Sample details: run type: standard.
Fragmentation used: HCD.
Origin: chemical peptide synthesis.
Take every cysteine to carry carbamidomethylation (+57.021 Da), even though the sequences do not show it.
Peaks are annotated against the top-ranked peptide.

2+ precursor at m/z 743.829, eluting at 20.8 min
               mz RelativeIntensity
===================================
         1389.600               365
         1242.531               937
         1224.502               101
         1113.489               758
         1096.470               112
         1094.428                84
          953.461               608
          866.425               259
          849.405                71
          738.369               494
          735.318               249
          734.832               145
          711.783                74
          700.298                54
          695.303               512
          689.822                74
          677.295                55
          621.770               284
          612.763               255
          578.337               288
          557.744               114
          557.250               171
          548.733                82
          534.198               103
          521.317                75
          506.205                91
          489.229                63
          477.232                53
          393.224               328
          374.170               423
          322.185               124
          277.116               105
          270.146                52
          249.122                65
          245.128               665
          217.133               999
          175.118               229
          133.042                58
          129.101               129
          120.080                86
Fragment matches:
217.133: a2
1242.531: y10
1113.489: y9
245.128: b2
953.461: y8
695.303: y11^2+
738.369: y6
374.170: b3
1389.600: y11
393.224: y3
578.337: y5
621.770: y10^2+
866.425: y7
612.763: y10-H2O^2+
735.318: p-NH3^2+
175.118: y1
557.250: y9^2+
734.832: p-H2O^2+
322.185: y2
1096.470: y9-NH3
277.116: int(FE)
534.198: b4
506.205: a4
120.080: imm F
1094.428: b9
548.733: y9-NH3^2+
521.317: y4
849.405: y7-NH3
249.122: int(FE-CO)
133.042: imm C(cam)
477.232: y8^2+
Peptide candidates: {"PFECSQCGKAFR": "firm, 99%"}
Modified residues: only the fixed ones
Theoretical neutral mass: 1485.6493 Da
Bond coverage: 11 of 11
Precursor neutral mass: 1485.643 Da
Stretches of unproven order: none